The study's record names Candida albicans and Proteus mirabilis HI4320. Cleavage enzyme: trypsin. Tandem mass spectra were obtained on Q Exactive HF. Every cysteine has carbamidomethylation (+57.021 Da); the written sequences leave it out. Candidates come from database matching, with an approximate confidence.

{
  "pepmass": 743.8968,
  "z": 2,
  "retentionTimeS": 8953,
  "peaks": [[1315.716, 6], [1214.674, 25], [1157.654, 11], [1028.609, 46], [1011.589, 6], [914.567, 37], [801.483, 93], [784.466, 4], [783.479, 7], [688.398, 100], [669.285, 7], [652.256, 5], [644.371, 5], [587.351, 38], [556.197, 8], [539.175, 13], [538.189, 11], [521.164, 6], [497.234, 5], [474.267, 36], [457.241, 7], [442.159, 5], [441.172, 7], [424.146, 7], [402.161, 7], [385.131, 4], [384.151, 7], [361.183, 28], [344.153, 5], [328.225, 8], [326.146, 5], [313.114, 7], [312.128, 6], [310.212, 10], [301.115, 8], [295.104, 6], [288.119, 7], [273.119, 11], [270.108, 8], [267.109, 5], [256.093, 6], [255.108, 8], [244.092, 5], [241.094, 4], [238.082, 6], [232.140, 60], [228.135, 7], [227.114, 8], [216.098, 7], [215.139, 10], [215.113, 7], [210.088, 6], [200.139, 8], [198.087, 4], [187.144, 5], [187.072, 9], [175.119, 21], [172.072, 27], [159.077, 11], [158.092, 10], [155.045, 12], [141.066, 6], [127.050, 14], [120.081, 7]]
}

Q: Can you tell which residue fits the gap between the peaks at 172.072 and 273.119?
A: The two peaks differ by 101.047; this matches threonine (T), residue mass 101.048.

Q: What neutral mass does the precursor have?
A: First m/z − 1.00728, then × 2: 1485.779 Da.

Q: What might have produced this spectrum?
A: GNTGENLLTLLEGR (confident)

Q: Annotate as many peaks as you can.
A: 175.119 y1 | 232.140 y2 | 361.183 y3 | 474.267 y4 | 587.351 y5 | 688.398 y6 | 801.483 y7 | 914.567 y8 | 1028.609 y9 | 1157.654 y10 | 1214.674 y11 | 1315.716 y12 | 172.072 b2 | 273.119 b3 | 158.092 y1-NH3 | 215.113 y2-NH3 | 344.153 y3-NH3 | 457.241 y4-NH3 | 783.479 y7-H2O | 1011.589 y9-NH3 | 155.045 b2-NH3 | 255.108 b3-H2O | 256.093 b3-NH3 | 312.128 b4-H2O | 313.114 b4-NH3 | 441.172 b5-H2O | 442.159 b5-NH3 | 556.197 b6-NH3 | 669.285 b7-NH3 | 141.066 int. TG-H2O | 159.077 int. TG | 187.072 int. GE | 187.144 int. LT-CO | 198.087 int. NT-H2O | 200.139 int. NL-CO | 215.139 int. LT | 216.098 int. NT | 228.135 int. NL | 244.092 int. EN | 270.108 int. TGE-H2O | 288.119 int. TGE | 301.115 int. GEN | 310.212 int. LLT-H2O | 328.225 int. LLT | 402.161 int. NTGE